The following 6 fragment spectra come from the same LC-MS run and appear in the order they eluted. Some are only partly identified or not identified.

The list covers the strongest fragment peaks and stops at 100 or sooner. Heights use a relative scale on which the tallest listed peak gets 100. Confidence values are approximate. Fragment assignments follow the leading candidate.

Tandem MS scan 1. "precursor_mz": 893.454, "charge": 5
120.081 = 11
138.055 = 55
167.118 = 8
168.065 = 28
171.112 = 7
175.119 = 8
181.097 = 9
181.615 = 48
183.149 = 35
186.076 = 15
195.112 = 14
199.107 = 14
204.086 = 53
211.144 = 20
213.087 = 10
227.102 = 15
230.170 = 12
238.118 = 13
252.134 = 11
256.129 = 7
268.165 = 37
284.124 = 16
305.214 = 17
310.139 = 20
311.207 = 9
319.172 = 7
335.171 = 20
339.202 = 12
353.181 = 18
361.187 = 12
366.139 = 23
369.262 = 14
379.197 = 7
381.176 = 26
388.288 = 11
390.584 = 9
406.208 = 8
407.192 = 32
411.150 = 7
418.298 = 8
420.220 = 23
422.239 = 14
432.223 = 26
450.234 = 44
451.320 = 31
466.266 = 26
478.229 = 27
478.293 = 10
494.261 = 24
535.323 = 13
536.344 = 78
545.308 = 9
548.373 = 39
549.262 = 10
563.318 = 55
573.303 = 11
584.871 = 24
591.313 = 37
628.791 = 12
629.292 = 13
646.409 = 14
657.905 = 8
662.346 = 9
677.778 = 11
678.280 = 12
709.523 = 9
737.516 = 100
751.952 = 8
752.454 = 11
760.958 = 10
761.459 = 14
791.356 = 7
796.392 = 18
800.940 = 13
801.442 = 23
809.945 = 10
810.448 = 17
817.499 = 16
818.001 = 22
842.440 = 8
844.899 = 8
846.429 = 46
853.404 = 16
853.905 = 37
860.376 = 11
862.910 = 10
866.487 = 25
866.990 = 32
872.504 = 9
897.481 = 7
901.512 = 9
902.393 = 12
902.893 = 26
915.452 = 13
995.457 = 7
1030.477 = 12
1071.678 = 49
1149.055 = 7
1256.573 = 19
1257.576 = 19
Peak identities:
- b1, 737.516
- b5-98^2, 536.344
- int PPPSAL, 563.318
- b5-98, 1071.678
- y8, 846.429
- int PPPSA, 450.234
- int PLG, 268.165
- int PPPDAL, 591.313
- int PPPD, 407.192
- b11^2 M+1, 866.990
- int PPPDA, 478.229
- int PPSAL, 466.266
- int PPDA, 381.176
- b11^2, 866.487
- int PPDAL, 494.261
- b6-98^2, 584.871
- b10-18^2 M+1, 801.442
- y4, 420.220
- b11-98^2 M+1, 818.001
- int PPD, 310.139
- y12-98 M+1, 1257.576
- y12-98, 1256.573
- int PPSA, 353.181
- intact tag, 305.214
- b10^2 M+1, 810.448
- int PDA, 284.124
- y17-98^2, 853.404
- b11-98^2, 817.499
- b1^2, 369.262
- b10-98^2 M+1, 761.459
- y12-98^2 M+1, 629.292
- b10-18^2, 800.940
- int PSA-18, 238.118
- y9-98, 915.452
- y10-98, 1030.477
- y12-98^2, 628.791
- y17^2, 902.393
- int PLGA, 339.202
- y12^2 M+1, 678.280
- int PPG, 252.134
- y12^2, 677.778
- y5, 549.262
- b10^2, 809.945
- b10-98^2, 760.958
- y6, 662.346
- a1, 709.523
- y1, 175.119
- int PPPS, 379.197
- int PSA, 256.129
- y3, 319.172
Proposed peptides: {"(+304.21)-K(+304.21)PPGT(+79.97)PPPSALPLGAPPPDALPPGPTPEDS(+79.97)PSLETGSR": "90%"}
Intensity explained: 58%
Protein: Golgi reassembly-stacking protein 1 (GORASP1, Q9BQQ3)
Protein's organism: Homo sapiens
Residues whose order the peaks leave open: P2-A10, P12-L21, P22-T26, P27-S30, P31-S32, G36-S37

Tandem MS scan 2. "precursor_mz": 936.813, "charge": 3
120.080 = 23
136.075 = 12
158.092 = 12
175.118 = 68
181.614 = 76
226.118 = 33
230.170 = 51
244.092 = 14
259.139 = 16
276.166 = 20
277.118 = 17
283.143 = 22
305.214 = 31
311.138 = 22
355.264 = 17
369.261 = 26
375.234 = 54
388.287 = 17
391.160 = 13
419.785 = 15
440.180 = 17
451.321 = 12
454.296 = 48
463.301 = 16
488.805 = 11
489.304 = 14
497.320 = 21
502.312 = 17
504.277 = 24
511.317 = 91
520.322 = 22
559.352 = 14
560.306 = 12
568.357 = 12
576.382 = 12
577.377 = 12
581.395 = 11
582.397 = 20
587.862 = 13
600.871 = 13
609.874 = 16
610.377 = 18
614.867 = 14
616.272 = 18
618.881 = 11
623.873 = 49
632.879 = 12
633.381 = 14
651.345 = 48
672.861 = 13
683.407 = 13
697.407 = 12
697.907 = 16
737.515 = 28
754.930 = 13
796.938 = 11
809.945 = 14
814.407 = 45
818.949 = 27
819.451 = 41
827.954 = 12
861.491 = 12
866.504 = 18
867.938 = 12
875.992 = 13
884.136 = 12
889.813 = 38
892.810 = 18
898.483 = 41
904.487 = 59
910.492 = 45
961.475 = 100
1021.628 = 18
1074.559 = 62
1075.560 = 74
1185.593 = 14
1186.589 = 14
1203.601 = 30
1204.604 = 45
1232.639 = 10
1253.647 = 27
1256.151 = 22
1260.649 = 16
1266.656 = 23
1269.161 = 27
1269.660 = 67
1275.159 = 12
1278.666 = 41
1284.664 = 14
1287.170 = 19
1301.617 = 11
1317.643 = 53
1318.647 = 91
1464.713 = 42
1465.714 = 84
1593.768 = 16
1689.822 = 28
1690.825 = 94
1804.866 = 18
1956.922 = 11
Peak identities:
- y7, 961.475
- b4-98^2, 511.317
- y8 M+1, 1075.560
- y1, 175.118
- y8, 1074.559
- y3, 375.234
- y10, 1317.643
- b6-98^2, 623.873
- y5, 651.345
- b3-98^2, 454.296
- y6, 814.407
- y9 M+1, 1204.604
- y11, 1464.713
- b9-98^2 M+1, 819.451
- intact tag, 305.214
- y9, 1203.601
- b1, 737.515
- y13, 1689.822
- b9-98^2, 818.949
- b1^2, 369.261
- y4, 504.277
- F immonium, 120.080
- y2, 276.166
- b4-98, 1021.628
- int PQFNE, 616.272
- int YFE, 440.180
- b7-98^2 M+1, 697.907
- y2-17, 259.139
- b2^2, 419.785
- y9-18 M+1, 1186.589
- y9-18, 1185.593
- b6^2, 672.861
- int FNE, 391.160
- b7-98^2, 697.407
- Y immonium, 136.075
- b9^2, 867.938
- y1-17, 158.092
- b4^2, 560.306
Proposed peptides: {"(+304.21)-K(+304.21)TS(+79.97)NPQFNEIFYFEVTR": "98%"}
Intensity explained: 46%
Protein: Ras GTPase-activating protein 2 (RASA2, Q15283)
Protein's organism: Homo sapiens
Residues whose order the peaks leave open: S3-N4, P5-Q6

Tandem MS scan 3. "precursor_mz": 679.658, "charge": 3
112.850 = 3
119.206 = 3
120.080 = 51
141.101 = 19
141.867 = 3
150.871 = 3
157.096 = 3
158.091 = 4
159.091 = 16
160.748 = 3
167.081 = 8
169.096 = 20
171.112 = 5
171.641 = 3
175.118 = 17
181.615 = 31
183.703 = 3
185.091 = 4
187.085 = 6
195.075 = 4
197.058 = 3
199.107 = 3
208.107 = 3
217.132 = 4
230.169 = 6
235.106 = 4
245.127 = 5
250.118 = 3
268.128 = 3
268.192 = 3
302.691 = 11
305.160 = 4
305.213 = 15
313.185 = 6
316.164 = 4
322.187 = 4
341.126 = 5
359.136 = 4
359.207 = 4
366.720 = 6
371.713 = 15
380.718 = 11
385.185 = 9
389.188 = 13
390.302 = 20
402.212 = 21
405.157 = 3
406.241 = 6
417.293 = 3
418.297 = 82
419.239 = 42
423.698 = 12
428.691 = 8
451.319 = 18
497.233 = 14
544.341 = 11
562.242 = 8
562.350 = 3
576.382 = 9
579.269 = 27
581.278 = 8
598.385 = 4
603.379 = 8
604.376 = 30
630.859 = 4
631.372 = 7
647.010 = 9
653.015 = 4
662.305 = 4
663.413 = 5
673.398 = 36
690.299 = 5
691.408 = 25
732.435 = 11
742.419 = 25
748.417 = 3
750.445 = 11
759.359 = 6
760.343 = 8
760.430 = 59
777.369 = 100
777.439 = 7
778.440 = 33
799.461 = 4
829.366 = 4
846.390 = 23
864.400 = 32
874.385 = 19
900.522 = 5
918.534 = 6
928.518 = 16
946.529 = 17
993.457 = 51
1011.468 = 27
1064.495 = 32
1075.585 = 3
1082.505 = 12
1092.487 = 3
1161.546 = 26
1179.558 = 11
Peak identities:
- y6, 777.369
- b1, 418.297
- b4-18, 760.430
- y8-98, 993.457
- F immonium, 120.080
- y3, 419.239
- b3-18, 673.398
- b4, 778.440
- y9-98, 1064.495
- b2, 604.376
- y4, 579.269
- y10-98, 1161.546
- b3, 691.408
- y7-98, 846.390
- y3-17, 402.212
- int PA, 169.096
- a1, 390.302
- int PA-28, 141.101
- b6, 946.529
- y1, 175.118
- W immonium, 159.091
- b6-18, 928.518
- intact tag, 305.213
- y8-98^2, 497.233
- y6^2, 389.188
- y7-98^2, 423.698
- a4, 750.445
- a2, 576.382
- y4-17, 562.242
- y6-17, 760.343
- y10-98^2, 581.278
- int SP-18, 167.081
- a6, 918.534
- y6-18, 759.359
- int PT-28, 171.112
- int PTC(+57.02)-18, 341.126
- a3, 663.413
- int PF, 245.127
- int SP, 185.091
- y2-17, 305.160
- y1-17, 158.091
- int PAF, 316.164
- int PF-28, 217.132
- int PTC(+57.02), 359.136
- y5-18, 662.305
- y2, 322.187
- int C(+57.02)PF, 405.157
- int PT, 199.107
- int SP-28, 157.096
- b7-18, 1075.585
Proposed peptides: {"(+304.21)-LWSSPAFS(+79.97)PTC(+57.02)PFR": "75%", "(+304.21)-LWSS(+79.97)PAFSPTC(+57.02)PFR": "20%"}
Localization is not certain.
Protein: C-myc promoter-binding protein (DENND4A, Q7Z401)
Protein's organism: Homo sapiens

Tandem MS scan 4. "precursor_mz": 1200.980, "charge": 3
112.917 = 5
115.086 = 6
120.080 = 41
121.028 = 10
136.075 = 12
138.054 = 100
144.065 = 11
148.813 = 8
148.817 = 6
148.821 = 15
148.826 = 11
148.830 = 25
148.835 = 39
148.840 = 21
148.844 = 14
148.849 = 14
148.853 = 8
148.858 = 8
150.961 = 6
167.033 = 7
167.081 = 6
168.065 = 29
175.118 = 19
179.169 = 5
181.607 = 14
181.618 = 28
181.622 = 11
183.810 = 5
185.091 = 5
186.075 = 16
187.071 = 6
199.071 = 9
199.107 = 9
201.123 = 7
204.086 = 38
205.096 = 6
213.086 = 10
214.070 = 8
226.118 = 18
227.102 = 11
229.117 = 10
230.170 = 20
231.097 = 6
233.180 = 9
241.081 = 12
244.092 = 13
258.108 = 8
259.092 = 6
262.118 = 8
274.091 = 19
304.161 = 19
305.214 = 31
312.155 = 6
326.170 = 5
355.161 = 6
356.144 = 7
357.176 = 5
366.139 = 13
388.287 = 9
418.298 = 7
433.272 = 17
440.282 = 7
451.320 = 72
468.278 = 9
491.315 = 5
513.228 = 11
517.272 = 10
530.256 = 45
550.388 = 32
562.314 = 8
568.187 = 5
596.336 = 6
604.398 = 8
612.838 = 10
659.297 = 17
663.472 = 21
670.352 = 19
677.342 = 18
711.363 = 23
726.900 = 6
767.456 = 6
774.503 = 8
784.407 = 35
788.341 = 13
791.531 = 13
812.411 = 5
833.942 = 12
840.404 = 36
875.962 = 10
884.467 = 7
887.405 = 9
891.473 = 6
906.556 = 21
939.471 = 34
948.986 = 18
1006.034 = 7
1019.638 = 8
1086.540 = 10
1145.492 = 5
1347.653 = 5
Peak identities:
- y1, 451.320
- b8^2, 784.407
- y2, 550.388
- intact tag, 305.214
- y5, 906.556
- y3, 663.472
- b6^2, 670.352
- b11^2, 948.986
- b3, 677.342
- b1, 433.272
- y4, 791.531
- b9^2, 833.942
- b5^2, 612.838
- b2, 562.314
- y4-17, 774.503
- y6, 1019.638
- b10^2, 884.467
- b7^2, 726.900
- int LDQ, 357.176
Proposed peptides: {"(+304.21)-QEDK(+304.21)DDLDVTELTNEDLLDQLVK(+304.21)": "99%"}
Intensity explained: 25%
Protein: Lamina-associated polypeptide 2, isoform alpha (TMPO, P42166)
Protein's organism: Homo sapiens
Residues whose order the peaks leave open: K4-D5, L12-L17

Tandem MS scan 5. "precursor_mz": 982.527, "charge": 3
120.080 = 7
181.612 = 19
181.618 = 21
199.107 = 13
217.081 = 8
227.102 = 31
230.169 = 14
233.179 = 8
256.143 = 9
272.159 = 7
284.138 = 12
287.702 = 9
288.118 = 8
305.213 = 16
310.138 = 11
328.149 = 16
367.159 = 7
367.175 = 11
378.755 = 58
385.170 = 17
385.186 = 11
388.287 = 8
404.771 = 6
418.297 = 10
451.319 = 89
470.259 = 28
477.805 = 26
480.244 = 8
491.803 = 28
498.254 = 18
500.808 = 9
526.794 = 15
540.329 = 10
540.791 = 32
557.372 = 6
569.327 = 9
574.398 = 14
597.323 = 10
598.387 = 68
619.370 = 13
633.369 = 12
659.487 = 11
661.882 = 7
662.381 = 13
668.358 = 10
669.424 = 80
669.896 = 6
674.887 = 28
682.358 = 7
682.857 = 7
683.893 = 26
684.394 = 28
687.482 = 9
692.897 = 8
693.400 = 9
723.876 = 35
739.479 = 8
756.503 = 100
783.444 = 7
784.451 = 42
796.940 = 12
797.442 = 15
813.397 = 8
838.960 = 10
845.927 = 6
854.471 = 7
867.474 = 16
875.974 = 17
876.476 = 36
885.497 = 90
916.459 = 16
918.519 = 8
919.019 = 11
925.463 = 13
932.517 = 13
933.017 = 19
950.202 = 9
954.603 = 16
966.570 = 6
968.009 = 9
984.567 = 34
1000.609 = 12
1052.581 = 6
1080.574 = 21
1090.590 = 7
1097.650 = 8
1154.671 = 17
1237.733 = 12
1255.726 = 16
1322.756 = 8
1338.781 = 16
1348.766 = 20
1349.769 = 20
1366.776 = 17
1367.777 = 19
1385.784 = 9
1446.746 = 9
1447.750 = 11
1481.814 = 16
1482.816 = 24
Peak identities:
- b4-98, 756.503
- y5, 885.497
- y1, 451.319
- y3, 669.424
- y2, 598.387
- b4-98^2, 378.755
- y4, 784.451
- b9-18^2, 723.876
- y6, 984.567
- b6^2, 540.791
- int PE, 227.102
- b6-98^2, 491.803
- b9-98^2 M+1, 684.394
- b9-98^2, 683.893
- y11 M+1, 1482.816
- b6, 1080.574
- b14-98^2 M+1, 933.017
- b9-98 M+1, 1367.777
- int PETGL, 498.254
- y8, 1154.671
- b13-98^2, 875.974
- int PETG, 385.170
- b9-98, 1366.776
- int TPE, 328.149
- intact tag, 305.213
- y11, 1481.814
- y9, 1255.726
- b11-98^2 M+1, 797.442
- b2, 574.398
- int TP, 199.107
- b14-98^2, 932.517
- b11-98^2, 796.940
- b8-98^2, 633.369
- int PW, 284.138
- a3, 659.487
- int PWT, 385.186
- int PWT-18, 367.175
- int TPE-18, 310.138
- b9-18 M+1, 1447.750
- b7-98^2, 540.329
- b1, 418.297
- int PETGLV, 597.323
- b9-18, 1446.746
- int PW-28, 256.143
- b2^2, 287.702
- b3, 687.482
- y8-17^2, 569.327
- int TD, 217.081
- y7, 1097.650
- int ETG, 288.118
- int TGL, 272.159
- b8^2 M+1, 682.857
- F immonium, 120.080
- b8^2, 682.358
- a6, 1052.581
- b2-17, 557.372
- b11^2, 845.927
Proposed peptides: {"(+304.21)-IRLS(+79.97)PEPWTPETGLVTDAFK(+304.21)": "99%"}
Intensity explained: 70%
Protein: Fatty acid CoA ligase Acsl3 (ACSL3, O95573)
Protein's organism: Homo sapiens
Residues whose order the peaks leave open: S4-E6, P7-W8, P10-E11

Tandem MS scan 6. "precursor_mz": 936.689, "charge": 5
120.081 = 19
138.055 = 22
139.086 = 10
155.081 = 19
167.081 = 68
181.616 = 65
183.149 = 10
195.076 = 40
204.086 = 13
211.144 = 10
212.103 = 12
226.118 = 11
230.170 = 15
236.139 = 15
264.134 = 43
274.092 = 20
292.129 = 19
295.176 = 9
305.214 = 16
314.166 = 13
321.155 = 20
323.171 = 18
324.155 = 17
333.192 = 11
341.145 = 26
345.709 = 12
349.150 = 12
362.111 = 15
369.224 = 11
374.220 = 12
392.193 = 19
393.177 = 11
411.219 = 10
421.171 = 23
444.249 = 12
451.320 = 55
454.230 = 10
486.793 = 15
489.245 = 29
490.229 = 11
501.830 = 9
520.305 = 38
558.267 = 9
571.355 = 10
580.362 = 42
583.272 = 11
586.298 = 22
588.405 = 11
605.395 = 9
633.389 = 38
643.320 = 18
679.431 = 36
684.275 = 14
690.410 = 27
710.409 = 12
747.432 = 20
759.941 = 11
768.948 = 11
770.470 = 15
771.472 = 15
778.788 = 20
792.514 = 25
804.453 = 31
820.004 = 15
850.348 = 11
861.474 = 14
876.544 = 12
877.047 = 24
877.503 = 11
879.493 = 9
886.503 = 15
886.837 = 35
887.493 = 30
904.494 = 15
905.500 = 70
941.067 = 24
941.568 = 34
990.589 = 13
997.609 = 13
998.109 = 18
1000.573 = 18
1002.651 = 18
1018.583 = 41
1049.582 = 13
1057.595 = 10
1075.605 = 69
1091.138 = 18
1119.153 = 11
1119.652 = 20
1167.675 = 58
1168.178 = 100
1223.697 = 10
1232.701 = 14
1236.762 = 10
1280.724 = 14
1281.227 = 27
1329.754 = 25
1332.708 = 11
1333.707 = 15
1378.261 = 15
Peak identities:
- y18^2 M+1, 1168.178
- b8, 905.500
- b10, 1075.605
- y18^2, 1167.675
- y1, 451.320
- y2, 580.362
- b9, 1018.583
- b4, 633.389
- b3, 520.305
- y3, 679.431
- y21^3 M+1, 886.837
- y13^2 M+1, 941.568
- b7, 804.453
- b8-18, 887.493
- b5, 690.410
- y20^2 M+1, 1281.227
- int EPGG, 341.145
- y4, 792.514
- y12^2 M+1, 877.047
- y13^2, 941.067
- y18^3, 778.788
- y17^2 M+1, 1119.652
- b6, 747.432
- F immonium, 120.081
- int PPGA, 323.171
- y14^2 M+1, 998.109
- b9-18, 1000.573
- y6, 1002.651
- int PPE, 324.155
- intact tag, 305.214
- int PPS(+79.97), 362.111
- y21^3, 886.503
- y11^2, 820.004
- y10^2, 770.470
- y20^2, 1280.724
- a9, 990.589
- y14^2, 997.609
- y12^2, 876.544
- int PGG, 212.103
- a8, 877.503
- y17^2, 1119.153
- int PGGEIE, 583.272
- int PGA, 226.118
- b10-18, 1057.595
- y8, 1236.762
- int PGGEI, 454.230
- y19-17^2, 1223.697
- y6^2, 501.830
- a4, 605.395
Proposed peptides: {"(+304.21)-GGTLGGGTLGPPS(+79.97)PPGAPS(+79.97)PPEPGGEIELVFRPHPLLVEK(+304.21)": "99%"}
Intensity explained: 58%
Protein: E3 ubiquitin-protein ligase RING1 (RING1, Q06587)
Protein's organism: Homo sapiens
Residues whose order the peaks leave open: G1-T3, P11-S19, P21-E22, G24-E26, F31-R32, P33-H34, P35-L36

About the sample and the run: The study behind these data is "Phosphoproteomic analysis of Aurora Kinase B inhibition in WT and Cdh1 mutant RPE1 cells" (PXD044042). The sample originates from Homo sapiens. The sample: strain: RPE1; material: cells; tmt mix: wild type and Cdh1 mutant, barasertib and untreated. The proteins were cleaved with trypsin. Mass spectrometer: Orbitrap Eclipse. Fragmentation method: HCD.